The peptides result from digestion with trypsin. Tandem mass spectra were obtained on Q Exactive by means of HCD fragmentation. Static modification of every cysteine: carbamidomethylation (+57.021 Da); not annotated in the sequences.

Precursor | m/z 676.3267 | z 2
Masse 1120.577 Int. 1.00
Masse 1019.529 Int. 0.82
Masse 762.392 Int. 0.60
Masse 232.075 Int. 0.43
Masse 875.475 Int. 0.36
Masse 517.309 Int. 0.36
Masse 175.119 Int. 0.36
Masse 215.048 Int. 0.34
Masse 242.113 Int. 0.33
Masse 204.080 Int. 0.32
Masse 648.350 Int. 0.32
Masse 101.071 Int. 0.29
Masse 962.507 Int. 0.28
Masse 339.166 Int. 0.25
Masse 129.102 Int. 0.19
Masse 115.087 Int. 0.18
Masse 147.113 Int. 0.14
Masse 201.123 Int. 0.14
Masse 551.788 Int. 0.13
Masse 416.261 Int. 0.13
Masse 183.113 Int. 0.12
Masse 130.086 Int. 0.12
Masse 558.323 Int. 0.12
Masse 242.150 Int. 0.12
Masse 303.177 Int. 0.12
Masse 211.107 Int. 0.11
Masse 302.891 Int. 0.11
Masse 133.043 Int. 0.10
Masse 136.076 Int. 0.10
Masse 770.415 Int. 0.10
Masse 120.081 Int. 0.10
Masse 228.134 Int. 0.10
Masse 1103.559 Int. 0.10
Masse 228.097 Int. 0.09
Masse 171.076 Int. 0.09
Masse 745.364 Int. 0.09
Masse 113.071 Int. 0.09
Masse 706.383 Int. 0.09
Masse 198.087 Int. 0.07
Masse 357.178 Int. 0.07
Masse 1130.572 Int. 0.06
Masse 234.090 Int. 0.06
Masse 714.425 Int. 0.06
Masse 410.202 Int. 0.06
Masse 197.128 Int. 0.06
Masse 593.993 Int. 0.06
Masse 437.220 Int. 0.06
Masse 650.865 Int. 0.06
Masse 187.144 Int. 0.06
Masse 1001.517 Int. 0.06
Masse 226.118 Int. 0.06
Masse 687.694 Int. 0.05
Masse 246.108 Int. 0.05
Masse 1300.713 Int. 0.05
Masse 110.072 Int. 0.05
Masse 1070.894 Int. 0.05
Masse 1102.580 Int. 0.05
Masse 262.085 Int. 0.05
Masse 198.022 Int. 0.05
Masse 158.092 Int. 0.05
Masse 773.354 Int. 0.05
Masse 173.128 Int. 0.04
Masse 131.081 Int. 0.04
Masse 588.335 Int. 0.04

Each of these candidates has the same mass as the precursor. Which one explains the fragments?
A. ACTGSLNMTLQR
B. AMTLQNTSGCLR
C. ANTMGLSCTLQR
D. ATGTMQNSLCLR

ACTGSLNMTLQR, listed as A. Matched b and y ions stand at 11 for A, 1 for B, 4 for C and 3 for D.

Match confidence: 0.99
Peak labels:
101.071	Imm-Q
133.043	Imm-C(cam)
158.092	y_1-NH3
173.128	int SL-CO
175.119	y_1
183.113	int SL-H2O
201.123	int SL
204.080	a_2
228.097	int TGS-H2O
228.134	int LN
232.075	b_2
234.090	int CT-CO
242.150	int LQ
246.108	int TGS
262.085	int CT
303.177	y_2
416.261	y_3
517.309	y_4
551.788	y_10-H2O²⁺
648.350	y_5
745.364	y_6-NH3
762.392	y_6
875.475	y_7
962.507	y_8
1001.517	y_9-H2O
1019.529	y_9
1103.559	y_10-NH3
1120.577	y_10